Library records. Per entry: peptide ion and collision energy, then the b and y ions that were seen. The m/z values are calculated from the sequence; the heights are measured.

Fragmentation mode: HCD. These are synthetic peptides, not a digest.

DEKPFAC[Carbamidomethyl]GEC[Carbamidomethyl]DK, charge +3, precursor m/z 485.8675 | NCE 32
147.113   31 <y1>
245.077   16 <b2>
262.140   15 <y2>
304.621   2 <y5^2+>
309.150   1 <b5^2+>
344.669   4 <b6^2+>
373.172   4 <b3>
384.636   19 <y6^2+>
422.170   42 <y3>
470.225   3 <b4>
542.215   15 <y9^2+>
551.213   14 <y4>
606.263   23 <y10^2+>
608.234   100 <y5>
617.293   26 <b5>
688.330   22 <b6>
768.265   49 <y6>
839.302   16 <y7>
986.371   8 <y8>
1083.423   11 <y9>

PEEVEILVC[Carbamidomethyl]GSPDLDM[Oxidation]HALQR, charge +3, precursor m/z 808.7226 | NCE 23
227.103   44 <b2>
356.145   44 <b3>
455.214   44 <b4>
584.256   44 <b5>
606.296   44 <y10^2+>
649.812   11 <y11^2+>
678.322   33 <y12^2+>
697.340   56 <b6>
758.338   89 <y13^2+>
807.872   89 <y14^2+>
810.424   56 <b7>
864.414   100 <y15^2+>
909.493   33 <b8>
920.956   44 <y16^2+>
985.477   56 <y17^2+>
1035.011   22 <y18^2+>
1099.533   44 <y19^2+>
1211.584   22 <y10>

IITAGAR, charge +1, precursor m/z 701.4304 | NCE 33
175.119   100 <y1>
227.175   36 <b2>
246.156   5 <y2>
303.178   13 <y3>
328.223   42 <b3>
374.215   14 <y4>
399.260   9 <b4>
456.282   11 <b5>
475.262   10 <y5>
527.319   11 <b6>
588.346   5 <y6>

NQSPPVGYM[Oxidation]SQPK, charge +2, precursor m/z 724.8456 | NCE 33
147.113   1 <y1>
243.109   78 <b2>
244.166   18 <y2>
330.141   28 <b3>
427.194   1 <b4>
459.256   4 <y4>
511.752   16 <y9^2+>
560.279   100 <y10^2+>
603.795   3 <y11^2+>
606.292   5 <y5>
769.355   4 <y6>
826.376   19 <y7>
925.445   6 <y8>
1022.498   30 <y9>
1119.550   60 <y10>
1206.582   22 <y11>

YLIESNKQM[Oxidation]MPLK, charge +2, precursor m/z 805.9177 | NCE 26
277.155   67 <b2>
357.250   44 <y3>
390.239   11 <b3>
611.302   22 <y10^2+>
667.844   100 <y11^2+>
724.386   11 <y12^2+>
763.384   22 <y6>
1005.522   11 <y8>
1092.554   33 <y9>
1221.597   33 <y10>
1254.586   22 <b10>
1334.681   22 <y11>

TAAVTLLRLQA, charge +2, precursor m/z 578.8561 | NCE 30
173.092   46 <b2>
218.114   3 <y2>
244.129   72 <b3>
331.198   3 <y3>
343.198   13 <b4>
407.761   2 <y7^2+>
413.761   3 <b8^2+>
444.245   5 <b5>
487.299   16 <y4>
557.329   2 <b6>
600.383   32 <y5>
713.467   28 <y6>
814.515   100 <y7>
826.515   6 <b8>
913.583   29 <y8>
939.599   6 <b9>
984.620   34 <y9>

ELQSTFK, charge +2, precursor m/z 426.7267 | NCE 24
147.113   15 <y1>
243.134   5 <b2>
294.181   25 <y2>
305.663   11 <y5^2+>
362.205   4 <y6^2+>
395.229   18 <y3>
482.261   100 <y4>
610.320   46 <y5>
723.404   3 <y6>

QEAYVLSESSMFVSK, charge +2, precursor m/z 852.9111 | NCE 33
147.113   45 <y1>
234.145   100 <y2>
258.108   56 <b2>
329.146   70 <b3>
333.213   28 <y3>
480.282   35 <y4>
492.209   10 <b4>
591.277   9 <b5>
611.322   7 <y5>
785.386   29 <y7>
914.429   25 <y8>
1001.461   78 <y9>
1114.545   91 <y10>
1213.613   45 <y11>
1447.714   12 <y13>

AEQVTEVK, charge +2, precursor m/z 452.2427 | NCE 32
147.113   41 <y1>
201.087   80 <b2>
246.181   91 <y2>
329.146   32 <b3>
375.224   25 <y3>
476.271   100 <y4>
575.340   84 <y5>
703.398   98 <y6>
832.441   14 <y7>

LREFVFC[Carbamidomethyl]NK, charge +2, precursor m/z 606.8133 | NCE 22
147.113   47 <y1>
261.156   65 <y2>
270.192   13 <b2>
399.235   11 <b3>
421.186   39 <y3>
533.761   11 <b8^2+>
546.303   17 <b4>
550.271   9 <y8^2+>
568.255   71 <y4>
645.372   100 <b5>
667.323   12 <y5>
792.440   86 <b6>
943.434   23 <y7>
952.471   73 <b7>
1066.514   54 <b8>